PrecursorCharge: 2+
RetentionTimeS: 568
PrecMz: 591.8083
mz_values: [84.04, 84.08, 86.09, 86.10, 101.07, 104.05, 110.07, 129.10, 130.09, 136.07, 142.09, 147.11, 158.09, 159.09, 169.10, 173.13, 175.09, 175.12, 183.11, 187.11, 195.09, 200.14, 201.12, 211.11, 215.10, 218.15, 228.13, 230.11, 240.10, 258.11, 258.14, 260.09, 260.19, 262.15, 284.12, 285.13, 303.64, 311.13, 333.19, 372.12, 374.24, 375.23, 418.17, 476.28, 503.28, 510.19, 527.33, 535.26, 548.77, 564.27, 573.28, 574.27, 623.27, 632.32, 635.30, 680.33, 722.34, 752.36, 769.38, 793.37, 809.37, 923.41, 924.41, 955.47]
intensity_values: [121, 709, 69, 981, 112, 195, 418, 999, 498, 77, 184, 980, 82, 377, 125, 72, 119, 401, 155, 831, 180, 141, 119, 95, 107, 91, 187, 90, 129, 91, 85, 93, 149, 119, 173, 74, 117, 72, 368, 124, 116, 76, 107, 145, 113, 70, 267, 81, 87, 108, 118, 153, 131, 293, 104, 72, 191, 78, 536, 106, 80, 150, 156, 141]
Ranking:
1. LNK[+58.0055]HEENLK (prob. 0.75)
2. something else (prob. 0.25)
Matched peaks: y1-H2O = 129.10, Imm-L/I = 86.10, y1 = 147.11, Imm-K-NH3 = 84.08, y6 = 769.38, y1-NH3 = 130.09, Imm-H = 110.07, y5 = 632.32, b2 = 228.13, b7 isotope = 924.41, b7 = 923.41, y2 = 260.19, a2 = 200.14, y7 = 955.47, Imm-E-H2O = 84.04, y3 = 374.24, y4 = 503.28, b2-NH3 = 211.11, y8++ = 535.26, b6 = 809.37, y6-NH3 = 752.36, b5 = 680.33, internal-HEEN = 510.19

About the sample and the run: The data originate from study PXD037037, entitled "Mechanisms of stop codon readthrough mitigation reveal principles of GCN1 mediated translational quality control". The study covers Caenorhabditis elegans and Homo sapiens. The peptides come from proteins digested with trypsin. Precursors were fragmented using HCD; instrument: Q Exactive HF.